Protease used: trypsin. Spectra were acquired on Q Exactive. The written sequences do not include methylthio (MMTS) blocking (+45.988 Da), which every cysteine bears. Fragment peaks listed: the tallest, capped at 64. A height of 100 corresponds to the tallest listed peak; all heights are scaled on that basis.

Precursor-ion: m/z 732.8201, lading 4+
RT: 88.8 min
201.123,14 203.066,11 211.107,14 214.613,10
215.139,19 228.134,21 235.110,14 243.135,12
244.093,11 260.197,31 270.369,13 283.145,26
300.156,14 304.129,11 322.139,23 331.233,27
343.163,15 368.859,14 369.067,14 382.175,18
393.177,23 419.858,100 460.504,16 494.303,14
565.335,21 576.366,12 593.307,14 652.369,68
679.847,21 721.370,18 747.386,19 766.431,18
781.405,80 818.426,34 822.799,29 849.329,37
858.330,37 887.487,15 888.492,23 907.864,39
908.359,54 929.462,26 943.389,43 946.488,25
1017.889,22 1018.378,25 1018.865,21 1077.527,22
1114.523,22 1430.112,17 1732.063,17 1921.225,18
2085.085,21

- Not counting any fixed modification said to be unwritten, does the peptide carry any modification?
  The answer is no.

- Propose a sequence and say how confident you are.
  {"VQDQHLCGSCWAHSAVACLESAYAIK": "99%"}

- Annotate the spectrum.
  211.11 = b2-17; 215.14 = int LE-28; 228.13 = b2; 235.11 = int AY; 243.14 = int LE; 244.09 = int QD; 260.20 = y2; 304.13 = int SAY-18; 322.14 = int SAY; 331.23 = y3; 343.16 = b3; 393.18 = int SAYA; 494.30 = y4; 565.34 = y5; 652.37 = y6; 721.37 = b6; 781.41 = y7; 822.80 = b14^2; 849.33 = b15-18^2; 858.33 = b15^2; 907.86 = b16^2; 908.36 = b16^2 isotope; 943.39 = b17^2; 1017.89 = b18^2; 1114.52 = y10

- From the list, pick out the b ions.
  b2, b3, b6, b14, b15, b16, b17 and b18.

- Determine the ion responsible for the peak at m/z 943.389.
  That peak, m/z 943.389, is b17^2: the first 17 residues (VQDQHLCGSCWAHSAVA), charge 2+.